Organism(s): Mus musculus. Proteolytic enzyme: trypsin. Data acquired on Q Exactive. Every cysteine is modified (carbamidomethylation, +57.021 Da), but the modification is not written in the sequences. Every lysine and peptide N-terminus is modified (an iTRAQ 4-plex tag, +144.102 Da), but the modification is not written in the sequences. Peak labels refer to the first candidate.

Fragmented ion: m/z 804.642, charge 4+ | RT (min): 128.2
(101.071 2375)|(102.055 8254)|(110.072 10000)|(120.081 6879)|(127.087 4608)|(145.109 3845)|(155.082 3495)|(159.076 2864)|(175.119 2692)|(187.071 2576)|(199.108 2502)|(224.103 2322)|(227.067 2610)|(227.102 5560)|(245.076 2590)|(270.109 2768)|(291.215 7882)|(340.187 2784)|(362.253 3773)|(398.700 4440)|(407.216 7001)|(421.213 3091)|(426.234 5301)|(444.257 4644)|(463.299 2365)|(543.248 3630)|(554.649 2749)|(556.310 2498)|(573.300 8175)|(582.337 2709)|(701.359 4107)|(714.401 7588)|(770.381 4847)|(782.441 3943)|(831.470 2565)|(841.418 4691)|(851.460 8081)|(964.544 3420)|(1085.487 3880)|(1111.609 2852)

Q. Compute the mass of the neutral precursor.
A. 3214.539 Da, calculated as (m/z − 1.00728) × 4.

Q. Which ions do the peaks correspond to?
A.
y1	291.22
y2	362.25
y3	463.30
y6	714.40
y7	851.46
y7++	426.23
y8	964.54
y9	1111.61
y9++	556.31
y13++	782.44
b3	444.26
b4	573.30
b5	701.36
b6-H3PO4	770.38
b7-H3PO4	841.42
b9-H3PO4	1085.49
int. GP-CO	127.09
int. GP	155.08
int. GE-CO	159.08
int. GE	187.07
int. PE-CO	199.11
int. ED-H2O	227.07
int. PE	227.10
int. ED	245.08
int. DGP	270.11
int. PEL	340.19
immonium Q	101.07
immonium E	102.06
immonium H	110.07
immonium F	120.08
whole tag	145.11

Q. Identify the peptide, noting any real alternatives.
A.
1. IGEEQS(ph)AEDAEDGPPELLFIHGGHTAK: strong, 90%

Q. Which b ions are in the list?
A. b3, b4 and b5.

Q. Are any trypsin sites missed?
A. No missed cleavages.

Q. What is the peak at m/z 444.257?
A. Peak m/z 444.257 -> b3: the first 3 residues (IGE), charge 1+.

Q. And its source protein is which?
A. Histone-binding protein RBBP7 (Rbbp7, Q60973), residues 349 to 375.